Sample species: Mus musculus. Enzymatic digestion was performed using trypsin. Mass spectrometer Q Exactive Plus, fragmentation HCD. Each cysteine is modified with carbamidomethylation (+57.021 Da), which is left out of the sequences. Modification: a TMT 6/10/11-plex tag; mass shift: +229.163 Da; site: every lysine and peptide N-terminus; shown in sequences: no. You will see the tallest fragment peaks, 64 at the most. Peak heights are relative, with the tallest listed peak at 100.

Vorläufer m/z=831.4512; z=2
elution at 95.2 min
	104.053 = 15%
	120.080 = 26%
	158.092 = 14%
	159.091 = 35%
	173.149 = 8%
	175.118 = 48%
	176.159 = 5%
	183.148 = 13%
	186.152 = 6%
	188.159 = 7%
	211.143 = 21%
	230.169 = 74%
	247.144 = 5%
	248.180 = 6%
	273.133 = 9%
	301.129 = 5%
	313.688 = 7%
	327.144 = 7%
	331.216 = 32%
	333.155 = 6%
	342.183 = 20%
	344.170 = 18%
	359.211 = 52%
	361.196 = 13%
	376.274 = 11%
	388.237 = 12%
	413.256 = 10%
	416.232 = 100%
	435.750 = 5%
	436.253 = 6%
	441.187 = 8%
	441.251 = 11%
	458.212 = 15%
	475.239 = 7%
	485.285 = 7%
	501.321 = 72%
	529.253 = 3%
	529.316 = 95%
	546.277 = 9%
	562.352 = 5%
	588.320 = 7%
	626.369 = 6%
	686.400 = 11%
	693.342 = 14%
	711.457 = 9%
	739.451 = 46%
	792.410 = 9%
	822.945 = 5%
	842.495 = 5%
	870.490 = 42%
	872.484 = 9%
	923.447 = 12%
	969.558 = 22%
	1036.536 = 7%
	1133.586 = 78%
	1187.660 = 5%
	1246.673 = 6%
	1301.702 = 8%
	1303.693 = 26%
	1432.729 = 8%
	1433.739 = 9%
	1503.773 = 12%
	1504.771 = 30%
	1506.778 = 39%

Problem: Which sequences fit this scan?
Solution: {"EGLPLMVFANWR": "very high"}

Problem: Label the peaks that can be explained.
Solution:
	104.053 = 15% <immonium M>
	120.080 = 26% <immonium F>
	158.092 = 14% <y1-NH3>
	159.091 = 35% <immonium W>
	173.149 = 8% <unknown>
	175.118 = 48% <y1>
	176.159 = 5% <unknown>
	183.148 = 13% <int LP-CO>
	186.152 = 6% <unknown>
	188.159 = 7% <unknown>
	211.143 = 21% <int LP>
	230.169 = 74% <intact tag>
	247.144 = 5% <int VF>
	248.180 = 6% <unknown>
	273.133 = 9% <int NW-CO>
	301.129 = 5% <int NW>
	313.688 = 7% <unknown>
	327.144 = 7% <unknown>
	331.216 = 32% <a1>
	333.155 = 6% <int FAN>
	342.183 = 20% <int PLM>
	344.170 = 18% <y2-NH3>
	359.211 = 52% <b1>
	361.196 = 13% <y2>
	376.274 = 11% <unknown>
	388.237 = 12% <a2>
	413.256 = 10% <unknown>
	416.232 = 100% <b2>
	435.750 = 5% <unknown>
	436.253 = 6% <unknown>
	441.187 = 8% <unknown>
	441.251 = 11% <int PLMV>
	458.212 = 15% <y3-NH3>
	475.239 = 7% <y3>
	485.285 = 7% <unknown>
	501.321 = 72% <a3>
	529.253 = 3% <y4-NH3>
	529.316 = 95% <b3>
	546.277 = 9% <y4>
	562.352 = 5% <unknown>
	588.320 = 7% <int PLMVF>
	626.369 = 6% <b4>
	686.400 = 11% <unknown>
	693.342 = 14% <y5>
	711.457 = 9% <a5>
	739.451 = 46% <b5>
	792.410 = 9% <y6>
	822.945 = 5% <prec-NH3++>
	842.495 = 5% <a6>
	870.490 = 42% <b6>
	872.484 = 9% <unknown>
	923.447 = 12% <y7>
	969.558 = 22% <b7>
	1036.536 = 7% <y8>
	1133.586 = 78% <y9>
	1187.660 = 5% <b9>
	1246.673 = 6% <y10>
	1301.702 = 8% <b10>
	1303.693 = 26% <y11>
	1432.729 = 8% <unknown>
	1433.739 = 9% <unknown>
	1503.773 = 12% <unknown>
	1504.771 = 30% <unknown>
	1506.778 = 39% <unknown>

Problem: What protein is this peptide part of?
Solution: Acetyl-CoA carboxylase 1 (Acaca, Q5SWU9), residues 2035 to 2046.

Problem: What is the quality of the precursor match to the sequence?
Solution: Theory gives m/z 831.4554; the error is then -5.0 ppm.

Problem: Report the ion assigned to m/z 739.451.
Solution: The signal at m/z 739.451 corresponds to b5, namely the first 5 residues (EGLPL), charge 1+.

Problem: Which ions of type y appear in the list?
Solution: y1, y2, y3, y4, y5, y6, y7, y8, y9, y10 and y11.